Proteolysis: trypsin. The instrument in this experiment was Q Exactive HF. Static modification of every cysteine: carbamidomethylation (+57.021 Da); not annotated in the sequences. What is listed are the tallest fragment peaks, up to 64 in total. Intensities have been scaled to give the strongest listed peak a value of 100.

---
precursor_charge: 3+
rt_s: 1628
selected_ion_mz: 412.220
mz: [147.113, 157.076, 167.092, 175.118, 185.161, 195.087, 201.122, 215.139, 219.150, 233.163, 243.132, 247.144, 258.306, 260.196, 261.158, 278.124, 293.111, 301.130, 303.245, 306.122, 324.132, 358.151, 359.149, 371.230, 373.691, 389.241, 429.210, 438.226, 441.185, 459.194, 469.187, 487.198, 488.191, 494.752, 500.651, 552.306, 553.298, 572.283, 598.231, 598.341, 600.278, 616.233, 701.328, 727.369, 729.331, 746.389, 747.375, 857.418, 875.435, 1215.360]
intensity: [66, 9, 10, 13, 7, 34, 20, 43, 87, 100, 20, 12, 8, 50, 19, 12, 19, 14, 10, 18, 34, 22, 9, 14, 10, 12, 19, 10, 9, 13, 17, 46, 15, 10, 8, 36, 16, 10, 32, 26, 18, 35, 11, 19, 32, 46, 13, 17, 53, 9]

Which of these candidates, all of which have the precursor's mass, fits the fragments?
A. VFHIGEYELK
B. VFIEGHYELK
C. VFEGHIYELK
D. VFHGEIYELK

B: VFIEGHYELK.

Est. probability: 99%
Labelled peaks: [(147.113, "y1+"), (219.150, "a2+"), (247.144, "b2+"), (260.196, "y2+"), (306.122, "internal EGH-H2O"), (324.132, "internal EGH"), (358.151, "internal GHY"), (371.230, "y3-H2O+"), (373.691, "y6++"), (389.241, "y3+"), (429.210, "y7-H2O++"), (487.198, "internal EGHY"), (494.752, "y8++"), (552.306, "y4+"), (746.389, "y6+"), (857.418, "y7-H2O+"), (875.435, "y7+")]